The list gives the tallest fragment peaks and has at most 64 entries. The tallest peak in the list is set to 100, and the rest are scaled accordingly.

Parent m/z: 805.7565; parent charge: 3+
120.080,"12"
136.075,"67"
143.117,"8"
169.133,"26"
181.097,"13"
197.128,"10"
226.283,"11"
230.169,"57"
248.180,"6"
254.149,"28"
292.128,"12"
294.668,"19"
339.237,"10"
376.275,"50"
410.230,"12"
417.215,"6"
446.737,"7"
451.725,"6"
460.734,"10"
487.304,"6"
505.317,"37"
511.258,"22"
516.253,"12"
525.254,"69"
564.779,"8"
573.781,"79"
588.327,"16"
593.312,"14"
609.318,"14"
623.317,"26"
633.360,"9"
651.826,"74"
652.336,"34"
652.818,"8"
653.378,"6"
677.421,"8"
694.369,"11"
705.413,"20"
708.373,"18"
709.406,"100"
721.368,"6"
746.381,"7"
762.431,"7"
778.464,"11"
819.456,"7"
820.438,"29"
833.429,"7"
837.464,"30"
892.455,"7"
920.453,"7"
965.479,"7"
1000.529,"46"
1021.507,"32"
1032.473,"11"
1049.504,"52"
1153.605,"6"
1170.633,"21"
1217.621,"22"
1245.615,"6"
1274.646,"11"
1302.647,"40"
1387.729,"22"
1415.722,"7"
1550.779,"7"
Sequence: [TMT6plex]-RSDSASSEPVGIYQGFEK[TMT6plex]
Confidence: 0.99
Not ruled out: none close
PTMs: a TMT 6/10/11-plex tag on the N-terminus and a TMT 6/10/11-plex tag on K18
Theoretical neutral mass: 2414.2483 Da
Mass error: -0.3 ppm
Matched intensity: 82%
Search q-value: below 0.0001
Source protein: Protein kinase C delta type (PRKCD, Q05655)
Protein positions: 301-318
Residues the ladder does not order: R1-D3, S4-S6, G15-F16
Peak labels: imm. F at 120.08, imm. Y at 136.08, int(PV-CO) at 169.13, int(PV) at 197.13, cleaved tag at 230.17, int(PVG) at 254.15, int(YQ) at 292.13, b3²⁺ at 294.67, y1 at 376.28, y5-H2O²⁺ at 410.23, b6²⁺ at 417.22, b7-H2O²⁺ at 451.73, b7²⁺ at 460.73, y2-H2O at 487.30, y2 at 505.32, b8-H2O²⁺ at 516.25, b8²⁺ at 525.25, b9-H2O²⁺ at 564.78, b9²⁺ at 573.78, b3 at 588.33, b10²⁺ at 623.32, b11²⁺ at 651.83, b12²⁺ at 708.37, y4 at 709.41, y5-H2O at 819.46, y5-NH3 at 820.44, b6 at 833.43, y5 at 837.46, b7 at 920.45, y6 at 1000.53, a8 at 1021.51, b8-NH3 at 1032.47, b8 at 1049.50, y8-NH3 at 1153.61, y8 at 1170.63, a10 at 1217.62, b10 at 1245.62, a11 at 1274.65, b11 at 1302.65, a12 at 1387.73, b12 at 1415.72

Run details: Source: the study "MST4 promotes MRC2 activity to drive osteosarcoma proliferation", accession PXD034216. organism=Homo sapiens. Sample conditions: strain: SaOS-2; material: osteosarcoma cells; tmt mix: MST4 overexpression and empty vector control, three replicates each. Peptides were generated by digestion with trypsin. MS instrument: Orbitrap Fusion | fragmentation: HCD.